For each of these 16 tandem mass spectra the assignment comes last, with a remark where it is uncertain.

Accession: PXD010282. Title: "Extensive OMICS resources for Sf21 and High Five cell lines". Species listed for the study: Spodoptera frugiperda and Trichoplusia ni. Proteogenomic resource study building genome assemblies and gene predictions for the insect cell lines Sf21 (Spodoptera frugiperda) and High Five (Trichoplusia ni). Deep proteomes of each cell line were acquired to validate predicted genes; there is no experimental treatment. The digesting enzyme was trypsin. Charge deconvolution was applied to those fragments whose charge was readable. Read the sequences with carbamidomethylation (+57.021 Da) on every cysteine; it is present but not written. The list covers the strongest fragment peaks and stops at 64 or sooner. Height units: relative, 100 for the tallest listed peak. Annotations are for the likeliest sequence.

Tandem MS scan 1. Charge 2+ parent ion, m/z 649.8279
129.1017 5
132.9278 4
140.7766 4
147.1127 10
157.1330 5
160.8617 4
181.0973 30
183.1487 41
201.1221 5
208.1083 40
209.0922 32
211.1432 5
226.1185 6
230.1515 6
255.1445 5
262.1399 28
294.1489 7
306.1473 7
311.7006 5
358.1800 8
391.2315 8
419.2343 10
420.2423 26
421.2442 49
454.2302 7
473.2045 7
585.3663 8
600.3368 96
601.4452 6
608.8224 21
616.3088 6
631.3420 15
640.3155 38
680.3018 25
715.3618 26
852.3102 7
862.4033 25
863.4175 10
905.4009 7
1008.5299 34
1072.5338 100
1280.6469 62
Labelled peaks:
ion	m/z
y1 +K	147.1127
y2 +D	262.1399
y6	600.3368
y7 +D	715.3618
y8 +M[Oxidation]	862.4033
y10 +PI	1072.5338
b2 +QP	226.1185
y1-H2O	129.1017
y10-CH4SO	1008.5299
b2-H2O	208.1083
b2-NH3	209.0922
b3-NH3	306.1473
b6-H2O	680.3018
prec-H2O(2+)	640.3155
internal PI-CO	183.1487
internal PI	211.1432
internal PIM[Oxidation]	358.1800
internal PAGLD	454.2302
internal PIM[Oxidation]D	473.2045
Top hit: QPPIM[Oxidation]DPAGLDK via the M+1 peak
Probability correct: 99%

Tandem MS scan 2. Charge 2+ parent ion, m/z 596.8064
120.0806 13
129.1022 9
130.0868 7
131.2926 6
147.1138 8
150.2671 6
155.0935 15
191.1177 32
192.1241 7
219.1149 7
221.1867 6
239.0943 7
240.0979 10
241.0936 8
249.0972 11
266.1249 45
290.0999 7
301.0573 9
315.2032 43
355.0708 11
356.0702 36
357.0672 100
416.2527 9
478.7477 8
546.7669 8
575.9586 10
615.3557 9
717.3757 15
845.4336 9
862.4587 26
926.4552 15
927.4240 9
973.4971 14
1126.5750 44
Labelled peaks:
ion	m/z
y1 +K	147.1138
y3 +PA	315.2032
y4 +T	416.2527
y7 +TEA	717.3757
y8 +Q	845.4336
y9 +Q	973.4971
b2 +AF	219.1149
y1-H2O	129.1022
y1-NH3	130.0868
a2	191.1177
imm F	120.0806
Top hit: AFQQTEATPAK via the M+1 peak
Probability correct: 99%

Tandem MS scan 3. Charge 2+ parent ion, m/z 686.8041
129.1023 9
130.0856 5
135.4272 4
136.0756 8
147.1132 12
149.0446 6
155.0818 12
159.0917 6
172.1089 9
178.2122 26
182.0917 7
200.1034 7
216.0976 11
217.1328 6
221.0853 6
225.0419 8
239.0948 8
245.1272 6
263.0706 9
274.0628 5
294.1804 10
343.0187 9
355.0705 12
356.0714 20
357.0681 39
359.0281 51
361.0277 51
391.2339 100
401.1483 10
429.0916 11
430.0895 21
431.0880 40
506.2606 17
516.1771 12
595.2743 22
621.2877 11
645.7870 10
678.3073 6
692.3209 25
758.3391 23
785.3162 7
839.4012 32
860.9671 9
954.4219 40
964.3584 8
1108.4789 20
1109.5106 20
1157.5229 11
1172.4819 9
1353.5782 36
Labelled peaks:
ion	m/z
y1 +K	147.1132
y2 +F	294.1804
y3 +P	391.2339
y4 +D	506.2606
y5 +D	621.2877
y6 +A	692.3209
y7 +F	839.4012
y8 +D	954.4219
y10 +AM[Oxidation]	1172.4819
b2 +QA	200.1034
y1-H2O	129.1023
y1-NH3	130.0856
b2-H2O	182.0917
b4-NH3	401.1483
b5-NH3	516.1771
a2	172.1089
Top hit: QAAM[Oxidation]DFADDPFK via the M+1 peak
Probability correct: 90%

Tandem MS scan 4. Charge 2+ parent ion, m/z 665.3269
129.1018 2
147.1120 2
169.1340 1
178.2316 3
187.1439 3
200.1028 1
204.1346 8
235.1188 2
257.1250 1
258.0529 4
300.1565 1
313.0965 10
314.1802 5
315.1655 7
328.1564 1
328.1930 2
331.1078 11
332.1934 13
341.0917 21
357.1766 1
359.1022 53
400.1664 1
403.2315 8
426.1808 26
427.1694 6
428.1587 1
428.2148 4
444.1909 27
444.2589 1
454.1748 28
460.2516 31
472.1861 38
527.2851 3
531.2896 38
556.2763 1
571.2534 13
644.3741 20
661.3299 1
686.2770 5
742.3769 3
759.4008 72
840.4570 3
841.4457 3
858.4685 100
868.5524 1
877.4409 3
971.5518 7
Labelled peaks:
ion	m/z
y1 +K	147.1120
y2 +G	204.1346
y3 +Q	332.1934
y4 +A	403.2315
y5 +G	460.2516
y6 +A	531.2896
y7 +I	644.3741
y8 +D	759.4008
y9 +V	858.4685
y10 +I	971.5518
b2 +CN[Ammonia-loss]	258.0529
b3 +T	359.1022
b4 +I	472.1861
b5 +V	571.2534
b6 +D	686.2770
y1-H2O	129.1018
y3-NH3	315.1655
y7-NH3(2+)	314.1802
y8-NH3	742.3769
y9-H2O	840.4570
y9-NH3	841.4457
b3-H2O	341.0917
b4-H2O	454.1748
a3	331.1078
a4	444.1909
internal AQ	200.1028
internal GAQ	257.1250
internal DIA	300.1565
internal DIAG	357.1766
Top hit: CN[Ammonia-loss]TIVDIAGAQGK
Probability correct: 75%
Alternatives: anything else (confidence 25%)

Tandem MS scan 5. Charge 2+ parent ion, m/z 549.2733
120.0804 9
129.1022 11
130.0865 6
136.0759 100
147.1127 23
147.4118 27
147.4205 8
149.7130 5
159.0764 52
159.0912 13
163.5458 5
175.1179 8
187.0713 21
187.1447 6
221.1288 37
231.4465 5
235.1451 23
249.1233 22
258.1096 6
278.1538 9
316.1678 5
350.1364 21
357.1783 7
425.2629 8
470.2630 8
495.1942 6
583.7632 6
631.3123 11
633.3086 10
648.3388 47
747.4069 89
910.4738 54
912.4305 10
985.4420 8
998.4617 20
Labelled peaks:
ion	m/z
y1 +K	147.1127
y2 +M	278.1538
y5 +QEL	648.3388
y6 +V	747.4069
y7 +Y	910.4738
b2 +DA	187.0713
b3 +Y	350.1364
y1-H2O	129.1022
y1-NH3	130.0865
y5-NH3	631.3123
a2	159.0764
internal QE	258.1096
internal VQE	357.1783
internal VQEL	470.2630
imm Y	136.0759
Top hit: DAYVQELMK via the M+1 peak
Probability correct: 99%

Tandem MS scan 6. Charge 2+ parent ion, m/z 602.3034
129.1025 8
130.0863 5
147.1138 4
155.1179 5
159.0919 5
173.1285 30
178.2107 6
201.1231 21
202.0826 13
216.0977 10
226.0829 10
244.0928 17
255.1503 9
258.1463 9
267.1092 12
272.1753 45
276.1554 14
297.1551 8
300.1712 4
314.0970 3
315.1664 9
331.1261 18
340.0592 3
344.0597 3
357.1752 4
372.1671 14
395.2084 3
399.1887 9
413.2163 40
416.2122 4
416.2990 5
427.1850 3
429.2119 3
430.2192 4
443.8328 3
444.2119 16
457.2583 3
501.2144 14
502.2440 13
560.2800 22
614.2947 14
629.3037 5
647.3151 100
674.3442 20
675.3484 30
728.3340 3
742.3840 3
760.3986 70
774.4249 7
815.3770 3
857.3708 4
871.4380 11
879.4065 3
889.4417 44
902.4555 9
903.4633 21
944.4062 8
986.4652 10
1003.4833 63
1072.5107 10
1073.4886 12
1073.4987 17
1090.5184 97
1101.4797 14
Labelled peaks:
ion	m/z
y1 +K	147.1138
y2 +E	276.1554
y3 +H	413.2163
y4 +F	560.2800
y5 +S	647.3151
y6 +I	760.3986
y7 +E	889.4417
y8 +N	1003.4833
y8(2+)	502.2440
y9 +S	1090.5184
b2 +LS	201.1231
b3 +N	315.1664
b4 +E	444.2119
y1-H2O	129.1025
y1-NH3	130.0863
y2-H2O	258.1463
y3-H2O	395.2084
y5-H2O	629.3037
y6-H2O	742.3840
y7-H2O	871.4380
y8-NH3	986.4652
y9-H2O	1072.5107
y9-NH3	1073.4886
b3-H2O	297.1551
b4-NH3	427.1850
a2	173.1285
a4	416.2122
internal SN	202.0826
internal NE-CO	216.0977
internal NE-H2O	226.0829
internal NE	244.0928
internal HE	267.1092
internal SNE	331.1261
internal NEI	357.1752
internal SFH	372.1671
Top hit: LSNEISFHEK
Probability correct: 99%

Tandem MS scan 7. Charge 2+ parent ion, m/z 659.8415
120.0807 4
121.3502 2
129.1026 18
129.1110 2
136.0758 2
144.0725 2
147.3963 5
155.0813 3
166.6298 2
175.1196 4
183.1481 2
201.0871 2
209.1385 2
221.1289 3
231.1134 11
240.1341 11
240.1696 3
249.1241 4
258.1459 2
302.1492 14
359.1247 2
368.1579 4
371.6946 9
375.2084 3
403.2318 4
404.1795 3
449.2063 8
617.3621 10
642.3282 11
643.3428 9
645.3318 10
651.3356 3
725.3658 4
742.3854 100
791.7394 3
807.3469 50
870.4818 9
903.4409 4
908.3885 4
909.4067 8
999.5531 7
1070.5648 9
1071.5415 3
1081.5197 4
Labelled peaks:
ion	m/z
y1 +R	175.1196
y6	645.3318
y7 +P	742.3854
y7(2+)	371.6946
y8 +K	870.4818
y10 +AE	1070.5648
b2 +FT	249.1241
b4 +AE	449.2063
y7-NH3	725.3658
b2-H2O	231.1134
b3-H2O	302.1492
a2	221.1289
prec-NH3(2+)	651.3356
internal AE	201.0871
internal EK-H2O	240.1341
internal EK	258.1459
imm F	120.0807
Top hit: FTAEKPPNSATR
Probability correct: 90%

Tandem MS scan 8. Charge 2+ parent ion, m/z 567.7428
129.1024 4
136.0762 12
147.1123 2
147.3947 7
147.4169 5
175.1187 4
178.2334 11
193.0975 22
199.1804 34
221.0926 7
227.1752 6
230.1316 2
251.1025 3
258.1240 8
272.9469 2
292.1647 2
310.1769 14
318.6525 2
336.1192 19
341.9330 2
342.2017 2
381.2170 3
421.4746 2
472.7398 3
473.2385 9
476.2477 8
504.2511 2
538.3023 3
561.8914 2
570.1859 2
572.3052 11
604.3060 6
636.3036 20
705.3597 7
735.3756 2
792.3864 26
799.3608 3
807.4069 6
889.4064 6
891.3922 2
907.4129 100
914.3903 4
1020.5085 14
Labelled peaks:
ion	m/z
y1 +K	147.1123
y6	636.3036
y6(2+)	318.6525
y7 +Y	799.3608
y8 +D	914.3903
b2 +GY	221.0926
b3 +D	336.1192
y1-H2O	129.1024
y6-CH4SO	572.3052
a2	193.0975
imm Y	136.0762
Top hit: GYDYPSTGM[Oxidation]K
Probability correct: 60%
Alternatives: anything else (confidence 40%)

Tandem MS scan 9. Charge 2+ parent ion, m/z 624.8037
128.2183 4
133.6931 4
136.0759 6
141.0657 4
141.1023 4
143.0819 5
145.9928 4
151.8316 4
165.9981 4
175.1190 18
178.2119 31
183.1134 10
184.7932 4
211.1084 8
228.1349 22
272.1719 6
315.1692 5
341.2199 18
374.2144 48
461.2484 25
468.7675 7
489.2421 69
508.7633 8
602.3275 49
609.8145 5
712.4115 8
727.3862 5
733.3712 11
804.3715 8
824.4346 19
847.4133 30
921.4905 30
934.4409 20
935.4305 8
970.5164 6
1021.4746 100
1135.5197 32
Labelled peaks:
ion	m/z
y1 +R	175.1190
y3 +QA	374.2144
y4 +N[Deamidated]	489.2421
y5 +L	602.3275
y6 +M	733.3712
y7 +N	847.4133
y8 +S	934.4409
y9 +S	1021.4746
y10 +N	1135.5197
b2 +IN	228.1349
b3 +S	315.1692
b2-NH3	211.1084
Top hit: INSSNMLN[Deamidated]QAR
Probability correct: 95%

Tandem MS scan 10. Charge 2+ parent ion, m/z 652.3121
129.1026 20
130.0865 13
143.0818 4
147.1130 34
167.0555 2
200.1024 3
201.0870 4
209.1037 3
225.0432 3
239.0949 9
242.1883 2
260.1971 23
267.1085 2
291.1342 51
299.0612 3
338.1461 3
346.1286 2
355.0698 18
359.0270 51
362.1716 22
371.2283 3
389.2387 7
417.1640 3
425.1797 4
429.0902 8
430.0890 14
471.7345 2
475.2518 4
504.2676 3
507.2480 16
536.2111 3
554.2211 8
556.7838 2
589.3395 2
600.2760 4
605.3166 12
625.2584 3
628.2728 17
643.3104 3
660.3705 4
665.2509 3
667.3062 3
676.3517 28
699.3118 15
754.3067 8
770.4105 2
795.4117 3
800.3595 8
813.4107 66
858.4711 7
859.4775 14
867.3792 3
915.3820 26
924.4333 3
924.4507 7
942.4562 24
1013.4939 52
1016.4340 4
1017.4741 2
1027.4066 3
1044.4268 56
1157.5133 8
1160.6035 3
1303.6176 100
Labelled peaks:
ion	m/z
y1 +K	147.1130
y2 +L	260.1971
y3 +E	389.2387
y4 +D	504.2676
y5 +T	605.3166
y6 +A	676.3517
y7 +H	813.4107
y8 +E	942.4562
y8(2+)	471.7345
y9 +A	1013.4939
y9(2+)	507.2480
y10(2+) +V	556.7838
b2 +[Formyl]-YV	291.1342
b3 +A	362.1716
b5 +EH	628.2728
b6 +A	699.3118
b7 +T	800.3595
b8 +D	915.3820
b9 +E	1044.4268
b10 +L	1157.5133
y1-H2O	129.1026
y1-NH3	130.0865
y2-H2O	242.1883
y3-H2O	371.2283
y8-H2O	924.4507
a5	600.2760
a9	1016.4340
prec-H2O(2+)	643.3104
prec	1303.6176
internal AE	201.0870
internal HA	209.1037
internal EH	267.1085
internal AEH	338.1461
internal ATDE	417.1640
internal HATD	425.1797
Top hit: [Formyl]-YVAEHATDELK
Probability correct: 90%

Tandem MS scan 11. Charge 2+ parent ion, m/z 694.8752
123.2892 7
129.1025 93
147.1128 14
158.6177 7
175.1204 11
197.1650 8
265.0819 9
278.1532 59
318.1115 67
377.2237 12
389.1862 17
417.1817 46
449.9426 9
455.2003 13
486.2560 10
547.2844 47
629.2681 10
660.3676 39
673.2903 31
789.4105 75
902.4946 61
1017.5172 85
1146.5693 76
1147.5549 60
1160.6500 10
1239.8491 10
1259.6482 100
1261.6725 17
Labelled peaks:
ion	m/z
y1 +R	175.1204
y5	547.2844
y6 +L	660.3676
y7 +E	789.4105
y8 +L	902.4946
y9 +D	1017.5172
y10 +E	1146.5693
y11 +L	1259.6482
b4	486.2560
Top hit: KLEDLELPSTSR via the M+1 peak
Probability correct: 99%

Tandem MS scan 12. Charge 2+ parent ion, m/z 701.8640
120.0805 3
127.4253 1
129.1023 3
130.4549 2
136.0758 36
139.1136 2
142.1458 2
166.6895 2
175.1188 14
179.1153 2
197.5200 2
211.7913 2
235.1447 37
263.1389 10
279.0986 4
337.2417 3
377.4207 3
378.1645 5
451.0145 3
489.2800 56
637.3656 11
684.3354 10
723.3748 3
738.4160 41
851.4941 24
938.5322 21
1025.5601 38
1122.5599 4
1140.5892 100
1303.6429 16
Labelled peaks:
ion	m/z
y1 +R	175.1188
y5	637.3656
y6 +T	738.4160
y7 +L	851.4941
y8 +S	938.5322
y9 +S	1025.5601
y10 +D	1140.5892
y11 +Y	1303.6429
b2 +VY	263.1389
b3 +D	378.1645
a2	235.1447
internal YD	279.0986
imm Y	136.0758
Top hit: VYDSSLTYVTVR
Probability correct: 70%
Alternatives: VYDSSLTFTTIR (confidence 20%)
Another sequence also explains some of the peaks.

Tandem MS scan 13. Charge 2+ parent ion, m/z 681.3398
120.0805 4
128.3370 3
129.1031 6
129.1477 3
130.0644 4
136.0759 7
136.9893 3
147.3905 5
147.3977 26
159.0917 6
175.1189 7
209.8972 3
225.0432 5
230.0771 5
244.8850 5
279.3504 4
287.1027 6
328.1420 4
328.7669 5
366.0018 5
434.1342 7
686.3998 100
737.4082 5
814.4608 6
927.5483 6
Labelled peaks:
ion	m/z
y1 +R	175.1189
y6	686.3998
y7 +Q	814.4608
y8 +L	927.5483
b2 +ND	230.0771
b3 +G	287.1027
b4 +M[Oxidation]	434.1342
imm F	120.0805
Top hit: NDGM[Oxidation]LQPPLGFR via the M+1 peak
Probability correct: 99%

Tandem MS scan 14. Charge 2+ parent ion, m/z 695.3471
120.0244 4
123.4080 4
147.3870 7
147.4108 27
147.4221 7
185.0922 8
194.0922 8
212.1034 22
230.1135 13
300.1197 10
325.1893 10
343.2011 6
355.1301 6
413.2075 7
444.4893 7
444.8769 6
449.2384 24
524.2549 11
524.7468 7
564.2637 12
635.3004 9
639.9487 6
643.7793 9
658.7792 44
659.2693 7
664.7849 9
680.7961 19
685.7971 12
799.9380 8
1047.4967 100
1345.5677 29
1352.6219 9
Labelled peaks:
ion	m/z
y4	449.2384
y5 +N[Deamidated]	564.2637
y6 +A	635.3004
y10	1047.4967
y10(2+)	524.2549
b2 +QT	230.1135
b3 +L	343.2011
b2-H2O	212.1034
b3-H2O	325.1893
internal PS	185.0922
internal PSD	300.1197
internal LPSD	413.2075
Top hit: QTLPSDLAN[Deamidated]SSQK
Probability correct: 90%

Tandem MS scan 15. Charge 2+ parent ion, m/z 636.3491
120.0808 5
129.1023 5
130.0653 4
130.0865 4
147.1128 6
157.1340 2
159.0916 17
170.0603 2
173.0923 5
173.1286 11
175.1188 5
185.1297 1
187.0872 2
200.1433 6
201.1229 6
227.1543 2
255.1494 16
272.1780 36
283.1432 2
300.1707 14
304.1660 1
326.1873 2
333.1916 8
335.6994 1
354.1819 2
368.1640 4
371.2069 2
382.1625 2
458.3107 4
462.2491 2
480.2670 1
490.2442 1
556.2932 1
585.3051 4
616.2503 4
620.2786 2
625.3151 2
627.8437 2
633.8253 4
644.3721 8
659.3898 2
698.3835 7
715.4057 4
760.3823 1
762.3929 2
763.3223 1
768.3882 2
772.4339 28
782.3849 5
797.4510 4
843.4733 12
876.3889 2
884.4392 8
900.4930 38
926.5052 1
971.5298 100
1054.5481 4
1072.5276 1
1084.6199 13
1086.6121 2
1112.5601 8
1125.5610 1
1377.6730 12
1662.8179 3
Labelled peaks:
ion	m/z
y1 +R	175.1188
y4 +ALV	458.3107
y6 +GE	644.3721
y7 +A	715.4057
y8 +G	772.4339
y9 +A	843.4733
y10 +G	900.4930
y11 +A	971.5298
y12 +L	1084.6199
b2 +WL	300.1707
b3 +A	371.2069
b6 +GAG	556.2932
b10	884.4392
y7-NH3	698.3835
a2	272.1780
internal LA-CO	157.1340
internal LA	185.1297
imm W	159.0916
Top hit: WLAGAGAGEALVR via the M+1 peak
Probability correct: 99%

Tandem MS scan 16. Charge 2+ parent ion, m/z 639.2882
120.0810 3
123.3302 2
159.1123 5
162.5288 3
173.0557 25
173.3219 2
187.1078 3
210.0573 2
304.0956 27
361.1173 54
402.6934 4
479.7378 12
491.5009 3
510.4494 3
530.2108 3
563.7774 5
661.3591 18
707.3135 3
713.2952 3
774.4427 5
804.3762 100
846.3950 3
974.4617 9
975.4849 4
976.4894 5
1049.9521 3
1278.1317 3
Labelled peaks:
ion	m/z
y6	707.3135
y7 +P	804.3762
y7(2+)	402.6934
y9 +GL	974.4617
b1 +[Carbamyl]-E	173.0557
b2 +M	304.0956
b3 +G	361.1173
internal PTSDE	530.2108
Top hit: [Carbamyl]-EMGLPTSDEQK
Probability correct: 90%